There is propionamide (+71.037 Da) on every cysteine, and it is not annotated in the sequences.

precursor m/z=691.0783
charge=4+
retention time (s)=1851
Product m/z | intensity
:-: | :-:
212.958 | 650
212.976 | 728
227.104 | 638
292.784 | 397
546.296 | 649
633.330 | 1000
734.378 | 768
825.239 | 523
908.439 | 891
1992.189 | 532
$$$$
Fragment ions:
y5: 546.296
y6 +S: 633.330
y7 +T: 734.378
y9 +SS: 908.439
PE internal: 227.104
Assignment: VNEAAPEKPQDDSGTSGGISSTSASVNR
Confidence: 60%

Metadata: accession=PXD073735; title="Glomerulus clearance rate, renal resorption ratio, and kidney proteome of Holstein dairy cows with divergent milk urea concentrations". Sample: Bos taurus. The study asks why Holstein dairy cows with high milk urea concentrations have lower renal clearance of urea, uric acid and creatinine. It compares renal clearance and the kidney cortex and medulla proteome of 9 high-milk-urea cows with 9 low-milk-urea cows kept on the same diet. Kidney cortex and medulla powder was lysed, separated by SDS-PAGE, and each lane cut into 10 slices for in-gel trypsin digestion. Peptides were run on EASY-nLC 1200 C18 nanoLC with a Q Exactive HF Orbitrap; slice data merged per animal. Sample details: strain: German Holstein; material: kidney cortex and medulla; medium: total mixed ration, 15% crude protein. The digesting enzyme was trypsin. Acquisition instrument: Q Exactive HF.